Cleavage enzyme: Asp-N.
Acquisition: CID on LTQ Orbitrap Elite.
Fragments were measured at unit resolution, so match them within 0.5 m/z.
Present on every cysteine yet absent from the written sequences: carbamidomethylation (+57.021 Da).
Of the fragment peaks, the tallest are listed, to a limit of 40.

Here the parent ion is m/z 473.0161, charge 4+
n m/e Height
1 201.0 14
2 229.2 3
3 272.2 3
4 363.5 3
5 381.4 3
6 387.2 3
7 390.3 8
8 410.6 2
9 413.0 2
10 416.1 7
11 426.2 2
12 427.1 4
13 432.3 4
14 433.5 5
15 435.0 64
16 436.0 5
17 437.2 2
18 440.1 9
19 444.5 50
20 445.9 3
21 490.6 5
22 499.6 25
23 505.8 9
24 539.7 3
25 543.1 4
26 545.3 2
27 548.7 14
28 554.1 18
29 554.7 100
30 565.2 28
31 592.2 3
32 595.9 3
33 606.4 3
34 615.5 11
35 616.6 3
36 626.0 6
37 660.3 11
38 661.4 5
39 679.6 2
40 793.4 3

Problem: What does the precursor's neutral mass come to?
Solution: Using (m/z − 1.00728) × 4, the mass is 1888.035 Da.

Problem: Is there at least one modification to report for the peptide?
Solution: No reportable modification.

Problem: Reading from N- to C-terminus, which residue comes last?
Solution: Residue: arginine (R).

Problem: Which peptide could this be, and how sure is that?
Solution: DLFRKTMEPVERVLR
Match confidence: confident, 99%
Not ruled out: -

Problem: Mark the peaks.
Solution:
- y3, 387.2
- y7^2, 435.0
- y9^2, 565.2
- y10^2, 615.5
- y11^2, 679.6
- y13^3, 554.7
- b2, 229.2
- b5, 660.3
- a2, 201.0
- y8^2 or y12-H2O^3, 499.6
- b5 isotope, 661.4

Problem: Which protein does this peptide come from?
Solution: Probable heat shock protein ssa2 (ssa2, O59855), residues 306 to 320.

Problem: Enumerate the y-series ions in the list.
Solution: y3, y7, y9, y10, y11 and y13.

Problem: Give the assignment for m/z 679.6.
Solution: m/z 679.6: y11^2, the last 11 residues (KTMEPVERVLR), charge 2+.

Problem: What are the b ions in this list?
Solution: b2 and b5.